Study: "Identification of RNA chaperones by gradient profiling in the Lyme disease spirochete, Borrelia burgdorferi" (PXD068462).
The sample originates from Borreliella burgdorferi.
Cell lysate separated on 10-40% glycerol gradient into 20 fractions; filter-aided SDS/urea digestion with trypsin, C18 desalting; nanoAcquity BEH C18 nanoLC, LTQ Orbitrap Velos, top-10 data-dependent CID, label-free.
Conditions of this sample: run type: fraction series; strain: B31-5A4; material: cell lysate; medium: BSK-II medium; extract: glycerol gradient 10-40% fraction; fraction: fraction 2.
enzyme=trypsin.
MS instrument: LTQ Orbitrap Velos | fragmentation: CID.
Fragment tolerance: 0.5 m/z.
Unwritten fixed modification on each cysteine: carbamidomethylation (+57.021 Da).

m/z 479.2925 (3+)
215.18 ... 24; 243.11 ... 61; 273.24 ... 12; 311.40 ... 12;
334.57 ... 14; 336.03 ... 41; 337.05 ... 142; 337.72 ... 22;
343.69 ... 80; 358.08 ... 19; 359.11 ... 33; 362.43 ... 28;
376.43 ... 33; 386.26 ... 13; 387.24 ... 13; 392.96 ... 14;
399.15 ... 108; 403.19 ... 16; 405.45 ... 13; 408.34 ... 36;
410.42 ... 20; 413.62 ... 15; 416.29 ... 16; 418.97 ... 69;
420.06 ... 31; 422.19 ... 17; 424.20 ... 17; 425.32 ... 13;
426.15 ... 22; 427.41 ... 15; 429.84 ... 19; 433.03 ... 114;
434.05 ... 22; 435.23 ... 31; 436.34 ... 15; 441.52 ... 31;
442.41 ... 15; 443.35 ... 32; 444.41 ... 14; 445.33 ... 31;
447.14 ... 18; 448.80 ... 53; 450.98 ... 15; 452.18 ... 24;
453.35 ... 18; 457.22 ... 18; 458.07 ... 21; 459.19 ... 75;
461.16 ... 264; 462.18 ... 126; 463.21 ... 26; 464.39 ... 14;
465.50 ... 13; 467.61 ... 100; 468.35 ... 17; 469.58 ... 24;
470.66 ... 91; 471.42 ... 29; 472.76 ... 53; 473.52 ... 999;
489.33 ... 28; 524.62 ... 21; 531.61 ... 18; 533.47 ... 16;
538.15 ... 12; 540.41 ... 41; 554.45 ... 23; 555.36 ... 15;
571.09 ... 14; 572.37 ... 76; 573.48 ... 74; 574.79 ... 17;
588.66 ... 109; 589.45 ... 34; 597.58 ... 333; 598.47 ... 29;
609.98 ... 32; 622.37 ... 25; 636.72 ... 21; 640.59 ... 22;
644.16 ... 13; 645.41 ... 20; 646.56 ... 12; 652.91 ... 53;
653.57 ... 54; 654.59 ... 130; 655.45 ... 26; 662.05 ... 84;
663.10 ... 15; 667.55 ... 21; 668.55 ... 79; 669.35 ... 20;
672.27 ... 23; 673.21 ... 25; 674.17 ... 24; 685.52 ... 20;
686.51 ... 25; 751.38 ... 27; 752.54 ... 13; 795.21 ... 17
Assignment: IENKEHLILKAK - 99%
PTMs: none
Formula: C65H114N18O18
Monoisotopic mass: 1434.8558 Da
Error: -0.1 ppm
Species: Borreliella burgdorferi
Precursor neutral mass: 1434.856 Da
Marked peaks:
433.03	b7++
467.61	y8-H2O++ or y8-NH3++
473.52	p-H2O+++
572.37	y5
588.66	y10-H2O++ or y10-NH3++
597.58	y10++
662.05	y11++
751.38	b6
752.54	b6 13C